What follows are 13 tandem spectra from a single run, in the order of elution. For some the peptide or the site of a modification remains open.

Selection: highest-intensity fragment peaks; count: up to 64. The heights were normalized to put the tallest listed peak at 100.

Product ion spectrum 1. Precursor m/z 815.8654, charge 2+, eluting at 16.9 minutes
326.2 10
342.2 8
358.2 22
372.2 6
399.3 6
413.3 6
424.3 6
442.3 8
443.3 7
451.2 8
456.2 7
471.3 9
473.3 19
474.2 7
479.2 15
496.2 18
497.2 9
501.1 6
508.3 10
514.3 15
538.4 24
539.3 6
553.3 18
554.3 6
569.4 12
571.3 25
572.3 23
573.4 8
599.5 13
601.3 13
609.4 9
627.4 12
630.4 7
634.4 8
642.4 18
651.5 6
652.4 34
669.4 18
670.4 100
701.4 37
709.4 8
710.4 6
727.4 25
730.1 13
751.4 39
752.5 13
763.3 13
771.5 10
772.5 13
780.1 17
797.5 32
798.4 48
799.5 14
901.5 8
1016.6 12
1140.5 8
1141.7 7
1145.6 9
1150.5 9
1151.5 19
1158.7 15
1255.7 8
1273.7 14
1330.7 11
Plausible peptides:
#1 ATGAGQQ[Deamidated]DQ[Deamidated]AEVDPNK (highly likely, 90%)
#2 ATGAGQ[Deamidated]QDQ[Deamidated]AEVDPNK (less likely, 10%)
These differ only in where the modification sits.
Elemental formula: C65H103N19O30
Monoisotopic mass: 1629.7118 Da
Explained intensity: 20%
Bond coverage: 7 of 15
Organism: Bacillus subtilis
Neutral mass: 1629.716 Da
Marked peaks for the first candidate: b5 or y3 at 358.2, y8 2+ at 451.2, y4-NH3 at 456.2, y4 at 473.3, y4 isotope at 474.2, y6 at 701.4, y7 at 772.5, y8 at 901.5, y9 at 1016.6, b12-H2O at 1140.5, y10 at 1145.6, b12 at 1158.7, y11 or b13 at 1273.7, y12 at 1330.7

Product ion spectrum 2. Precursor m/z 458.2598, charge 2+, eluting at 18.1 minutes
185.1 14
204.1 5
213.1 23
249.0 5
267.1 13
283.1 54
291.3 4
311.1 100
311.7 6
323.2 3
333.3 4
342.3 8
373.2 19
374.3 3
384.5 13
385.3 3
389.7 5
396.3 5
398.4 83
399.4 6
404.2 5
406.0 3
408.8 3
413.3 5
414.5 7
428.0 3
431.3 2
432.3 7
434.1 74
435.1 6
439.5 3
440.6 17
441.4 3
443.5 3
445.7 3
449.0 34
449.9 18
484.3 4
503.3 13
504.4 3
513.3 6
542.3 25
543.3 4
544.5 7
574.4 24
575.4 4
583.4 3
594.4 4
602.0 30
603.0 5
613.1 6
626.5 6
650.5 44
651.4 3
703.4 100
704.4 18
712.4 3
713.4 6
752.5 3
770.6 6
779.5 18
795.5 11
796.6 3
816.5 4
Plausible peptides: unidentified
Neutral mass: 914.505 Da

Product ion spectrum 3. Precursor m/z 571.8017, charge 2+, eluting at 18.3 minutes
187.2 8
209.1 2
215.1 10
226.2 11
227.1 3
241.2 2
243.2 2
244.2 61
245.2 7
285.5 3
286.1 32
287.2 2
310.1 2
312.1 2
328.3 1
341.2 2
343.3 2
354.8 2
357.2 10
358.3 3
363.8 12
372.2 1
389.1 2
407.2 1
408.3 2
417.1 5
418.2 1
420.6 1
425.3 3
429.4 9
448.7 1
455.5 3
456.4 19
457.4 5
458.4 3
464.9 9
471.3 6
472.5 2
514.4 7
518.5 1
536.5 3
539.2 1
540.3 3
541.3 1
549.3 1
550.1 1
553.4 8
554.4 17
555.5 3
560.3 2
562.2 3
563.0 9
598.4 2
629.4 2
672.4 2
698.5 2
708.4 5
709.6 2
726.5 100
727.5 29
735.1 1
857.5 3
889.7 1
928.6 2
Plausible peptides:
#1 DVAMPGTPRAK (almost certain, 99%)
Elemental formula: C48H83N15O15S
Monoisotopic mass: 1141.5914 Da
Explained intensity: 61%
Bond coverage: 5 of 10
Organism: Bacillus subtilis
Neutral mass: 1141.589 Da
Marked peaks: a2 at 187.2, b2 at 215.1, b3 at 286.1, y3-NH3 at 357.2, y3-NH3 isotope at 358.3, y7 2+ at 363.8, a4 at 389.1, b4 at 417.1, b4 isotope at 418.2, y8 2+ at 429.4, y9 2+ at 464.9, y4 at 471.3, b6-H2O at 553.4, y5-H2O at 554.4, y5-H2O isotope at 555.5, prec-H2O 2+ at 563.0, y6 at 629.4, y7-H2O at 708.4, y7-H2O isotope at 709.6, y7 at 726.5, y7 isotope at 727.5, y8 at 857.5

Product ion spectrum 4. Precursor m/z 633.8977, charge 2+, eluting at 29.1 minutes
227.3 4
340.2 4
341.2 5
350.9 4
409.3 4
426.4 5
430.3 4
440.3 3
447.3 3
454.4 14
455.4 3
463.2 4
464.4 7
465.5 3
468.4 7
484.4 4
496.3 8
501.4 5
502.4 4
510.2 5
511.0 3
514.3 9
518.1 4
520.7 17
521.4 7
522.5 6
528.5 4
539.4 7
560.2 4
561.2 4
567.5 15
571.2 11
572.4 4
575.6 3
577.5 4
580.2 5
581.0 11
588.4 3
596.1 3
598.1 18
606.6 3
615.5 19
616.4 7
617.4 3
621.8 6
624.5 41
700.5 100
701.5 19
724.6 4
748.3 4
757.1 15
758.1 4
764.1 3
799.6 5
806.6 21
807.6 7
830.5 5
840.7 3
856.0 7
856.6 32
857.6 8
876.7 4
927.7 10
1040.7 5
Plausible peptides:
#1 ILLAGVPGVSRGK (almost certain, 99%)
Elemental formula: C57H103N17O15
Monoisotopic mass: 1265.7820 Da
Explained intensity: 50%
Bond coverage: 6 of 12
Organism: Bacillus subtilis
Neutral mass: 1265.781 Da
Marked peaks: b2 at 227.3, a5 at 440.3, y4 at 447.3, y10 2+ at 464.4, b5 at 468.4, y11 2+ at 520.7, y5-H2O at 528.5, a6 at 539.4, b6 at 567.5, prec-H2O 2+ at 624.5, y7 at 700.5, y7 isotope at 701.5, y8 at 799.6, y9 at 856.6, y9 isotope at 857.6, y10 at 927.7, y11 at 1040.7

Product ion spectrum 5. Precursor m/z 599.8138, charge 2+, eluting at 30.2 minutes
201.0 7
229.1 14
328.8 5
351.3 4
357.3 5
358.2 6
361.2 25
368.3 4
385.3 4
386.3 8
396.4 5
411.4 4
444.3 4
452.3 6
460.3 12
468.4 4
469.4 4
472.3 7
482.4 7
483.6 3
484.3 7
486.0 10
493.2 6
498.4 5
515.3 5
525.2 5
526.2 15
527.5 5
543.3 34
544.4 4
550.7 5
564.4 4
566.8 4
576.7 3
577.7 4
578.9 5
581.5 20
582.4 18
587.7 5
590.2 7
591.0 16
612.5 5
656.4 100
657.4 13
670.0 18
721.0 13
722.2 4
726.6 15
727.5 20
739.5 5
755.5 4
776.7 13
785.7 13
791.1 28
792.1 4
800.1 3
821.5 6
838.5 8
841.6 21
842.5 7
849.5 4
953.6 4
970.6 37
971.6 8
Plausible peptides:
#1 VEENAPVVWR (almost certain, 99%)
Elemental formula: C54H83N15O16
Monoisotopic mass: 1197.6142 Da
Explained intensity: 57%
Bond coverage: 6 of 9
Organism: Bacillus subtilis
Neutral mass: 1197.613 Da
Marked peaks: b2 at 229.1, b3 at 358.2, y2 at 361.2, a4 at 444.3, y3 at 460.3, b4 at 472.3, y8 2+ at 486.0, a5 at 515.3, b5-H2O at 525.2, b5-NH3 at 526.2, b5 at 543.3, b5 isotope at 544.4, prec-H2O 2+ at 591.0, y5 at 656.4, y5 isotope at 657.4, y6 at 727.5, b7 at 739.5, b8-NH3 at 821.5, b8 at 838.5, y7 at 841.6, y7 isotope at 842.5, y8 at 970.6, y8 isotope at 971.6

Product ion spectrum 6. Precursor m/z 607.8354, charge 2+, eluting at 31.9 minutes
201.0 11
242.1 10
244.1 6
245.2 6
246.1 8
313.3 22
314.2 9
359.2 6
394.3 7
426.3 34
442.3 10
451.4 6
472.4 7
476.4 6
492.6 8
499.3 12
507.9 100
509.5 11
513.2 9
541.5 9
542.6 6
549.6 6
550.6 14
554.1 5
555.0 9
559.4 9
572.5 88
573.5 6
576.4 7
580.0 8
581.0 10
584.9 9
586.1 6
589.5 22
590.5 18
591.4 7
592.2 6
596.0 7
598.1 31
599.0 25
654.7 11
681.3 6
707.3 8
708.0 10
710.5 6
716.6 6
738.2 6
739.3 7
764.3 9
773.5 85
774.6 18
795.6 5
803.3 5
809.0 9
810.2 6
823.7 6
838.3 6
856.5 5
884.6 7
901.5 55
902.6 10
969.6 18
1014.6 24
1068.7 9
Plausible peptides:
#1 AEIQGDELIVK (almost certain, 99%)
Elemental formula: C53H91N13O19
Monoisotopic mass: 1213.6554 Da
Explained intensity: 53%
Bond coverage: 9 of 10
Organism: Bacillus subtilis
Neutral mass: 1213.656 Da
Marked peaks: b2 at 201.0, y2 at 246.1, y3 at 359.2, b4 at 442.3, y8 2+ at 451.4, y4 at 472.4, b5 at 499.3, y9 2+ at 507.9, y10 2+ at 572.5, y6 at 716.6, y7 at 773.5, y7 isotope at 774.6, b8-H2O at 838.3, b8 at 856.5, y8-NH3 at 884.6, y8 at 901.5, y8 isotope at 902.6, b9 at 969.6, y9 at 1014.6, b10 at 1068.7

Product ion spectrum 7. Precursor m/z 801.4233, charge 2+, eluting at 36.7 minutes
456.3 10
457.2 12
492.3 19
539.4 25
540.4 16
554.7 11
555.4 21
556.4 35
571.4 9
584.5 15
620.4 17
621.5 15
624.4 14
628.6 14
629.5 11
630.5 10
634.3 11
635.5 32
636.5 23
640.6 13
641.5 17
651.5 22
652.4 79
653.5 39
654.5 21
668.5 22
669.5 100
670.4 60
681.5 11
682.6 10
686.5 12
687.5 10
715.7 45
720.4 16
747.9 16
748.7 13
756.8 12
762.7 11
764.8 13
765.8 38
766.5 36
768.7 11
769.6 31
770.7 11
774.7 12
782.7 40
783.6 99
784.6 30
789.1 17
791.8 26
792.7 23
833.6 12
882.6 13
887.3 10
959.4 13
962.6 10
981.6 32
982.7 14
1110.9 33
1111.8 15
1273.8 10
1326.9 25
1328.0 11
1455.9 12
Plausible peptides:
#1 GDRVVIELVESEEK (almost certain, 99%)
Elemental formula: C68H116N18O26
Monoisotopic mass: 1600.8308 Da
Explained intensity: 22%
Bond coverage: 9 of 13
Organism: Bacillus subtilis
Neutral mass: 1600.832 Da
Marked peaks: y4 at 492.3, b6 at 640.6, y12 2+ at 715.7, y6 at 720.4, b7 at 769.6, b7 isotope at 770.7, y7 at 833.6, b8 at 882.6, y8 at 962.6, b9 at 981.6, b9 isotope at 982.7, b10 at 1110.9, b10 isotope at 1111.8, y11 at 1273.8, b12 at 1326.9, b12 isotope at 1328.0, b13 at 1455.9

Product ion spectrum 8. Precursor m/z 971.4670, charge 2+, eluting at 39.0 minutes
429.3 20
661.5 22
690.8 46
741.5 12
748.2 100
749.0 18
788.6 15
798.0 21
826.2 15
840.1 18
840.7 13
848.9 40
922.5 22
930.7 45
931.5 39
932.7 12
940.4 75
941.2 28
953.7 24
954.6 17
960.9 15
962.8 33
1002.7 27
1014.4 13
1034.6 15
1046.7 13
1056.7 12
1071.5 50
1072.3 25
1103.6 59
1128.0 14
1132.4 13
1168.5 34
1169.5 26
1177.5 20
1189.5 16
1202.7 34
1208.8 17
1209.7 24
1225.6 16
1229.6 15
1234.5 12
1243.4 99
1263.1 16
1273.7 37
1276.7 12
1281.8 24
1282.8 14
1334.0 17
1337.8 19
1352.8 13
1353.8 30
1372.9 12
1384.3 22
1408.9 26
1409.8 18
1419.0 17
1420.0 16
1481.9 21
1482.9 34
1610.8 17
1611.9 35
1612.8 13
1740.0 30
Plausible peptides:
#1 VFTWAQ[Deamidated]YDRIAEEQGK (more likely than not, 75%)
#2 VFTWAQYDR[Deamidated]IAEEQGK (less likely, 10%)
These differ only in where the modification sits.
Organism: Bacillus subtilis
Neutral mass: 1940.919 Da
Marked peaks for the first candidate: y6 at 661.5, b12 2+ at 741.5, y13 2+ at 798.0, y14 2+ at 848.9, y8 at 930.7, prec-H2O 2+ at 962.8, b9 at 1168.5, b9 isotope at 1169.5, y10 at 1208.8, b10 at 1281.8, b10 isotope at 1282.8, y11 at 1337.8, b11 at 1352.8, y12 at 1408.9, y12 isotope at 1409.8, b12 at 1481.9, b13 at 1610.8

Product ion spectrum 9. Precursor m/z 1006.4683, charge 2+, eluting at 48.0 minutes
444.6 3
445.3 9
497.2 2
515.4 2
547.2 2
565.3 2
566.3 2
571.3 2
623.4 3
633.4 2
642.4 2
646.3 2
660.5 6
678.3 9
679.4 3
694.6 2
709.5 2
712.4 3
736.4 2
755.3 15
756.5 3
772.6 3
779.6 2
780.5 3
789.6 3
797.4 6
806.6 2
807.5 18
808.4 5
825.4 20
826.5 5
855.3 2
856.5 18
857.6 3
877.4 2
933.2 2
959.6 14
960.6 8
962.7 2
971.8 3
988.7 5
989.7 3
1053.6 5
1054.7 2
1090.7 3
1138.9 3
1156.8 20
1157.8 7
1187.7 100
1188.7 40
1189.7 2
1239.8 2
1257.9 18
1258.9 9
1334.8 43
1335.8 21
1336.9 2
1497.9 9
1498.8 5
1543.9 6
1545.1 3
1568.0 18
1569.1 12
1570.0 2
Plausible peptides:
#1 ALGSDAYFPMPDTVEEAAK (highly likely, 90%)
Elemental formula: C89H134N20O31S
Monoisotopic mass: 2010.9245 Da
Explained intensity: 61%
Bond coverage: 6 of 18
Organism: Bacillus subtilis
Neutral mass: 2010.922 Da
Marked peaks: b6-H2O at 497.2, b6 at 515.4, y6 at 646.3, b7-H2O at 660.5, b7 at 678.3, b7 isotope at 679.4, a8 at 797.4, b8-H2O at 807.5, b8-H2O isotope at 808.4, b8 at 825.4, b8 isotope at 826.5, y9 at 959.6, y9 isotope at 960.6, b10 at 1053.6, b10 isotope at 1054.7, y10 at 1090.7, y11 at 1187.7, y11 isotope at 1188.7, y12 at 1334.8, y12 isotope at 1335.8, y13 at 1497.9, y13 isotope at 1498.8

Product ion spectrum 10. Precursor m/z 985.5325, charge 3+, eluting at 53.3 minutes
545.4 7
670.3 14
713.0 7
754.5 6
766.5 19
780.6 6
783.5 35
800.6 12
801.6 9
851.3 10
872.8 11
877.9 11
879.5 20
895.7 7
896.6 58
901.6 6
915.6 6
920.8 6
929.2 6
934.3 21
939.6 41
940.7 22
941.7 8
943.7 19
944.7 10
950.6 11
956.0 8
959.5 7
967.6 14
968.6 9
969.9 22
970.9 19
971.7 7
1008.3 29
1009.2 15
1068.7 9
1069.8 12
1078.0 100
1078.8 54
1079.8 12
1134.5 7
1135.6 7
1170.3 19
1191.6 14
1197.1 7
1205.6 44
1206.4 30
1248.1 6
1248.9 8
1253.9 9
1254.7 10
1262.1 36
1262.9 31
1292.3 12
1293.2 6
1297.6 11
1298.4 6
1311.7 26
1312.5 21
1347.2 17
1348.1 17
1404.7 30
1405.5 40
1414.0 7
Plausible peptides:
#1 TNRLIIIDEAN[Deamidated]PRC[Carbamidomethyl]SIATDIAALVADK (more likely than not, 65%)
#2 TN[Deamidated]RLIIIDEANPRC[Carbamidomethyl]SIATDIAALVADK (less likely, 15%)
These differ only in where the modification sits.
Organism: Bacillus subtilis
Neutral mass: 2953.576 Da
Marked peaks for the first candidate: y5 at 545.4, b13 2+ at 754.5, y8 at 800.6, y16 2+ at 851.3, b15 2+ at 877.9, y9 at 915.6, b8 at 939.6, b8 isotope at 940.7, b17 2+ at 969.9, b9 at 1068.7, b19 2+ at 1078.0, b20 2+ at 1134.5, b21 2+ or y22-H2O 2+ at 1170.3, b22 2+ at 1205.6, b11 at 1254.7, b23 2+ at 1262.1, y24 2+ at 1292.3, b24 2+ at 1311.7, b25 2+ at 1347.2, b26 2+ at 1404.7

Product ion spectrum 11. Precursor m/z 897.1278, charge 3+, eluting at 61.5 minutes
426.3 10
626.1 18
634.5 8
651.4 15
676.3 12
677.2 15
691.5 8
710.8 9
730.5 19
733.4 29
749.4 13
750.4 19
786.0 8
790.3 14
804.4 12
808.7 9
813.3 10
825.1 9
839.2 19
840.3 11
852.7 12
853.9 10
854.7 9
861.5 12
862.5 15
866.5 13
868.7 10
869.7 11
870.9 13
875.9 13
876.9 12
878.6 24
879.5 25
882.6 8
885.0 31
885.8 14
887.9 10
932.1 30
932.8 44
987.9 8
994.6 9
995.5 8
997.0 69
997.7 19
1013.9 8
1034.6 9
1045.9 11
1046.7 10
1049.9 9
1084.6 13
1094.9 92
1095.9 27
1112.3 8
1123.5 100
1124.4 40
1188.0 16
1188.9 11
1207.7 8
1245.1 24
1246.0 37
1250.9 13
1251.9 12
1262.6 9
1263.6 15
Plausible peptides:
#1 QADQGPVEGEVILTPIQ[Deamidated]RWFFEK at M+1 (more likely than not, 70%)
#2 QADQ[Deamidated]GPVEGEVILTPIQRWFFEK at M+1 (less likely, 10%)
Neutral mass: 2688.362 Da (M+1 peak)
Marked peaks for the first candidate: y11 2+ at 733.4, y12 2+ at 790.3, y15 2+ at 932.8, y16 2+ at 997.0, y18 2+ at 1094.9, y19 2+ at 1123.5, y21 2+ at 1245.1

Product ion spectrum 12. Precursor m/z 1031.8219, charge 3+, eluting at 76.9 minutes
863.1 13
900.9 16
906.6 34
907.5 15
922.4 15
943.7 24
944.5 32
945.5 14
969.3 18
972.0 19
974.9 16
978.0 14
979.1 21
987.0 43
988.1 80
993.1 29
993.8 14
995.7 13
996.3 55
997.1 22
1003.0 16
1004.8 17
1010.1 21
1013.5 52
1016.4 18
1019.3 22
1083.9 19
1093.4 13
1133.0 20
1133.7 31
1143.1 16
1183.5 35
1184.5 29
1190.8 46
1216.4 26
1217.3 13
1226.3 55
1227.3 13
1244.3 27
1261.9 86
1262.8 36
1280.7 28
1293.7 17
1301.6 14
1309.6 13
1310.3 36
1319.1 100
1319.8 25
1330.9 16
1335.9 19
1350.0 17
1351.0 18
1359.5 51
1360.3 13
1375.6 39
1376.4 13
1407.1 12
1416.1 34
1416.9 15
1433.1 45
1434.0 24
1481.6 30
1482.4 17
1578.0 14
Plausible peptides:
#1 MPDLN[Deamidated]AADVEAAMRMVEGTARSMGIVIED (about even, 45%)
Neutral mass: 3092.444 Da
Marked peaks: b27 3+ at 944.5, y19 2+ or y9 at 1019.3, y21 2+ at 1133.0, y22 2+ at 1190.8, y23 2+ at 1226.3, y24 2+ at 1261.9, b25 2+ at 1310.3, y25 2+ at 1319.1, b26 2+ at 1359.5, y26 2+ at 1375.6, b27 2+ at 1416.1, y27 2+ at 1433.1, y28 2+ at 1481.6

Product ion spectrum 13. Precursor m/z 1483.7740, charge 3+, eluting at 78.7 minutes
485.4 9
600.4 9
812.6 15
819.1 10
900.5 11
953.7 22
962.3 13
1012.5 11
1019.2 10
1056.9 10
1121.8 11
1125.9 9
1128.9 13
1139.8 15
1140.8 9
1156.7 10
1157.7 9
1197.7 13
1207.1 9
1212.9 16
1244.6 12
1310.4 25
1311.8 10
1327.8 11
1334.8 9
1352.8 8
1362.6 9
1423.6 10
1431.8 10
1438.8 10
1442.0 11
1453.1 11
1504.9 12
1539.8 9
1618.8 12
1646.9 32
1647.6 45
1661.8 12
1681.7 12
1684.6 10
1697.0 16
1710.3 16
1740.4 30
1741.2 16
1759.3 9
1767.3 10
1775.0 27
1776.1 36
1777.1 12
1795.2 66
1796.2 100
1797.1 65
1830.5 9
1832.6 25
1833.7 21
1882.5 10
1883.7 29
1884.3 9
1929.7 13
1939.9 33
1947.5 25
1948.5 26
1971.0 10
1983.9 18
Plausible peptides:
#1 PETIDQTNASVSQSQ[Deamidated]QDLIDQLLKPEVQ[Deamidated]ESLTVLVDQLPK (less likely, 35%)
#2 PETIDQTNASVSQSQQ[Deamidated]DLIDQLLKPEVQ[Deamidated]ESLTVLVDQLPK (less likely, 10%)
#3 PETIDQTNASVSQSQ[Deamidated]QDLIDQ[Deamidated]LLKPEVQESLTVLVDQLPK (less likely, 10%)
#4 PETIDQTNASVSQ[Deamidated]SQQDLIDQLLKPEVQ[Deamidated]ESLTVLVDQLPK (less likely, 10%)
These differ only in where the modification sits.
Neutral mass: 4448.300 Da
Marked peaks for the first candidate: y4 at 485.4, y5 at 600.4, y7 at 812.6, y18 2+ at 1019.2, y10 at 1125.9, y20 2+ or b11-NH3 at 1139.8, b11 at 1156.7, b11 isotope at 1157.7, y21 2+ at 1197.7, b22 2+ at 1207.1, y11 at 1212.9, y23 2+ at 1310.4, b24 2+ at 1327.8, y25 2+ or b26-H2O 2+ at 1431.8, y27 2+ at 1539.8, y29 2+ at 1647.6, y30 2+ at 1697.0, y31 2+ at 1740.4, y32-H2O 2+ at 1767.3, y32 2+ at 1776.1, y16 at 1796.2, y16 isotope at 1797.1, y34 2+ at 1883.7, y35 2+ at 1947.5

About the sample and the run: Sample species: Bacillus subtilis subsp. subtilis str. 168. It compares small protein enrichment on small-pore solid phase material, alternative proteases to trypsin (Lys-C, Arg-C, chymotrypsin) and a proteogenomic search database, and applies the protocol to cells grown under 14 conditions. The sample: strain: 168 trp+; material: cells (intracellular proteins); extract: Lys-C digest; method: LTQ Orbitrap Elite, CID. Enzyme used for proteolysis: trypsin. Fragmentation technique: CID. Low-resolution MS/MS; allow 0.5 m/z on fragment masses.